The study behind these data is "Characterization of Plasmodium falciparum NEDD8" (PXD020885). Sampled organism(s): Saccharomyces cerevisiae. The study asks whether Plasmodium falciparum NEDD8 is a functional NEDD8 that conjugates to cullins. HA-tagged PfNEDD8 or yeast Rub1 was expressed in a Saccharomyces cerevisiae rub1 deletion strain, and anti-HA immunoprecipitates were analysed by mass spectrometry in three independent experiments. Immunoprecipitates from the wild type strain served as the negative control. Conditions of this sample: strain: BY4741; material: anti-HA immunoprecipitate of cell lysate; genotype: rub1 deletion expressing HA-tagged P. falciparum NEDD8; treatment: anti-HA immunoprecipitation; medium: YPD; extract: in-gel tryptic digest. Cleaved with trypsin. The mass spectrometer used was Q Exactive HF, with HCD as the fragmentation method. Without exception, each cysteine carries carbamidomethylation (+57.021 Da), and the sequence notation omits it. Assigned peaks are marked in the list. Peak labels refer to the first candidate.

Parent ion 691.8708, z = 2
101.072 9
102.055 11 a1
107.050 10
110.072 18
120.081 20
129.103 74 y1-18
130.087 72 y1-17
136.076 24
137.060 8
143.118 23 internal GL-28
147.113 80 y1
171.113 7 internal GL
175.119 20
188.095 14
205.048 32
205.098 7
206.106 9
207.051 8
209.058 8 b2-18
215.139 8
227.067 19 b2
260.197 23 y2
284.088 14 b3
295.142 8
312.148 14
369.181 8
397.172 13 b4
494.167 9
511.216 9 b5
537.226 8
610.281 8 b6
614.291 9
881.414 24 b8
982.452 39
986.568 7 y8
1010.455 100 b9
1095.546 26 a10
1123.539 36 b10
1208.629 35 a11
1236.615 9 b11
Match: EN[-17.0265]GLNVRDELLK (prob. 75%)